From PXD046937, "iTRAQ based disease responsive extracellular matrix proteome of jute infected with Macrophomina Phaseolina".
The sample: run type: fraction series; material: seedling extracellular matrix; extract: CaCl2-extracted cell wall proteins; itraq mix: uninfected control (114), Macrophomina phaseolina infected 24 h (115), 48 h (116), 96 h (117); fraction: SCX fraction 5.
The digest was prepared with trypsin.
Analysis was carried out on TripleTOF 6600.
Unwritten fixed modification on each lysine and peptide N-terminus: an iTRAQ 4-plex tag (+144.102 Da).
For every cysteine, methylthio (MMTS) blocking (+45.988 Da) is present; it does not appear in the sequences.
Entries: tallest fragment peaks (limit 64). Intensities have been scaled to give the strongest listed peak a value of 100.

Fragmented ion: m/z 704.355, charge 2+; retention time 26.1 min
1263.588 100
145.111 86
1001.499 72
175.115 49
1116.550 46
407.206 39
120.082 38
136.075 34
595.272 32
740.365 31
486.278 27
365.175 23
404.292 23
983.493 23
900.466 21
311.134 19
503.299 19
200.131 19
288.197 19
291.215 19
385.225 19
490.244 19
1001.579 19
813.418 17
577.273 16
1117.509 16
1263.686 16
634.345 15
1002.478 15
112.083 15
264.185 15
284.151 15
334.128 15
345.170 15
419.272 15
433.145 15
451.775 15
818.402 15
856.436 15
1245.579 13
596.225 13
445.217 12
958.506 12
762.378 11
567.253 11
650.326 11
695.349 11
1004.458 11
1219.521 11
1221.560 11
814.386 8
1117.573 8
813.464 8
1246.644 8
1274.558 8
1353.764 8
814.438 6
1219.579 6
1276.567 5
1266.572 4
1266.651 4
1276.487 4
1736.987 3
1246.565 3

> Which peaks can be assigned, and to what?
175.115 y1 +R, 288.197 y2 +L, 503.299 y4 +TN, 813.418 y6 +YF, 900.466 y7 +S, 1001.499 y8 +T, 1116.550 y9 +D, 407.206 b2 +FD, 595.272 b4 +TS, 385.225 y3-NH3, 486.278 y4-NH3, 983.493 y8-H2O, 490.244 b3-H2O, 577.273 b4-H2O, 740.365 b5-H2O, 264.185 a1, 695.349 prec-H2O 2+, 311.134 internal-YF, 112.083 immonium R-NH3, 120.082 immonium F, 136.075 immonium Y, 145.111 cleaved tag

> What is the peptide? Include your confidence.
FDTSYFTNLR [0.99]

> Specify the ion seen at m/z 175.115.
You are looking at y1 at m/z 175.115, which corresponds to the last residue (R), charge 1+.

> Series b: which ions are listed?
b2 and b4.

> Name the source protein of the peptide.
Peroxidase (COLO4_33850, A0A1R3GQT7), residues 231 to 240.

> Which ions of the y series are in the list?
y1, y2, y4, y6, y7, y8 and y9.